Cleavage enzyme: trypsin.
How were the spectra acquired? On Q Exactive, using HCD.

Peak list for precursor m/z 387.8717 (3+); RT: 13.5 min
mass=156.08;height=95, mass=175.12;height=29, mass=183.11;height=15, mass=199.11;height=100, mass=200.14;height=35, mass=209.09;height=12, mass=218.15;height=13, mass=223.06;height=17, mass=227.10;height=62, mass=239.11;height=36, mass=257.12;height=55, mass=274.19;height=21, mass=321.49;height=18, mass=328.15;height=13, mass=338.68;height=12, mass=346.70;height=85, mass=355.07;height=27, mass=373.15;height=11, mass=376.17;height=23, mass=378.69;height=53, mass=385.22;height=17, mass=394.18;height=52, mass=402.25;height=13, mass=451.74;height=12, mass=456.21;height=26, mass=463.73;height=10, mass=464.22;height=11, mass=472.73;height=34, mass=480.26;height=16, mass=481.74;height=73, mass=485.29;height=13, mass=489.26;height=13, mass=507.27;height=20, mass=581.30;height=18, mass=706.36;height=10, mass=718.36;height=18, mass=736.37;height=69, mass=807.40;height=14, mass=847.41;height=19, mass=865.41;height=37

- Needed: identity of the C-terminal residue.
  Residue: histidine (H).

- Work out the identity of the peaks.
  y1 156.08 | y2 257.12 | y3 394.18 | y4 507.27 | y6 736.37 | y7 865.41 | y8 2+ 481.74 | y8 3+ 321.49 | b2 200.14 | y2-H2O 239.11 | y3-H2O 376.17 | y4-H2O 489.26 | y6-H2O 718.36 | y7-H2O 847.41 | y8-H2O 2+ 472.73 | b2-NH3 183.11 | precursor 2+ 581.30 | internal PE-CO 199.11 | internal PE-H2O 209.09 | internal PE 227.10 | internal PET 328.15 | internal PETQ 456.21 | internal TQIH 480.26 | internal PETQIH 706.36

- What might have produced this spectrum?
  AKPETQIHTH (prob. 0.99)